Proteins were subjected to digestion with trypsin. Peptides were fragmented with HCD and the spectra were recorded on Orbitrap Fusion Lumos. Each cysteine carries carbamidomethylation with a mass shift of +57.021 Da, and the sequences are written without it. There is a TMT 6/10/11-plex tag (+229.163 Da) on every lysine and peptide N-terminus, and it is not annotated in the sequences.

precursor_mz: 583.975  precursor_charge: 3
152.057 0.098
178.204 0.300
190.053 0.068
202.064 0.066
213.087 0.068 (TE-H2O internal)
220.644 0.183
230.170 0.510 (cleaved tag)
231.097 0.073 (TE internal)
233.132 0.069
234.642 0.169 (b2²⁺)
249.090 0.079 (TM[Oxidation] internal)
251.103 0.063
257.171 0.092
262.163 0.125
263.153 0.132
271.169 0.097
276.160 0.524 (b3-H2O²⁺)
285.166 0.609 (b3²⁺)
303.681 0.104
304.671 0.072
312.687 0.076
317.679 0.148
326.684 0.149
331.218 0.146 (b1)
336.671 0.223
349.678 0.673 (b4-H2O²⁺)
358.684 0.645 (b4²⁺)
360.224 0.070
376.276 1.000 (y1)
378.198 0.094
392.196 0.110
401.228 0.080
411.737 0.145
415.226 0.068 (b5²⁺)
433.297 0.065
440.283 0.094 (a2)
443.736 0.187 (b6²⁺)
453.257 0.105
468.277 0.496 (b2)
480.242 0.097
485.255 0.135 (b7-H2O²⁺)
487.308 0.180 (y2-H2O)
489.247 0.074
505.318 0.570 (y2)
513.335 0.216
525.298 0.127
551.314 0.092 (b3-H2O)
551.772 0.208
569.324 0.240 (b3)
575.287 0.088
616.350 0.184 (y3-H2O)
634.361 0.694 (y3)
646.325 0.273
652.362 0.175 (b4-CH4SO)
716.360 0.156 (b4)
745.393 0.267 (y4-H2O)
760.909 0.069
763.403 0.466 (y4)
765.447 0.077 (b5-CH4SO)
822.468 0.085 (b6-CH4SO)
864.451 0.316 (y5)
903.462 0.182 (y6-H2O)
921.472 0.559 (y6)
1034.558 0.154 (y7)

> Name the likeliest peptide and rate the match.
THTM[Oxidation]LGTEEEK
Chance of being right: 0.99

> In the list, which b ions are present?
b1, b2, b3, b4, b5 and b6.